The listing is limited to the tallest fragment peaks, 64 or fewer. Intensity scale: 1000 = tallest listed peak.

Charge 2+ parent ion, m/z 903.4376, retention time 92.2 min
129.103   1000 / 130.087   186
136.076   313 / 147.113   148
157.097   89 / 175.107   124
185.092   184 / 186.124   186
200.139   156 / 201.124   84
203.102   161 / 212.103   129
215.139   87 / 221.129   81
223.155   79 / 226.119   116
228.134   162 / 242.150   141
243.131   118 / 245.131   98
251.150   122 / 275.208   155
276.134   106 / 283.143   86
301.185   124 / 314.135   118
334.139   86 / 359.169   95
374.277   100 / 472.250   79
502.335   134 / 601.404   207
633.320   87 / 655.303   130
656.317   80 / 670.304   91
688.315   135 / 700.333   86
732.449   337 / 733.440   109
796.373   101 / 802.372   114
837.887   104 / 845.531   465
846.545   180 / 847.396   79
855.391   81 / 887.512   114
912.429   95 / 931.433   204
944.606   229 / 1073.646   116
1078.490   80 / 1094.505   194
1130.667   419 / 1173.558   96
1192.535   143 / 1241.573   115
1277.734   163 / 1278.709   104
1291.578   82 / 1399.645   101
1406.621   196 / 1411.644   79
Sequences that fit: {"LTGKDVNFEFPEFQL with a sodium ion in place of a proton (+21.982 Da); the site is not settled": 0.90}
Protein match: Small ribosomal subunit protein eS7 (Rps7, P62082)
Protein's organism: Mus musculus
Measured neutral mass: 1804.861 Da
Identified fragments:
633.320,y5
931.433,y7
1078.490,y8
1192.535,y9
1291.578,y10
1406.621,y11
796.373,y13^2
215.139,b2
1173.558,b10
1399.645,b12
700.333,b12^2
837.887,b14^2
242.150,y2-18
243.131,y2-17

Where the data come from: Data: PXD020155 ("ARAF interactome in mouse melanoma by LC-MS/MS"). This one is from Mus musculus. Sample details: strain: NRAS-mutated mouse melanoma cells; material: cultured melanoma cells; medium: HAM F-12 with 10% fetal bovine serum; extract: anti-ARAF immunoprecipitation, on-bead tryptic digest. The peptides come from proteins digested with trypsin. Instrument: Q Exactive HF-X (fragmentation by HCD).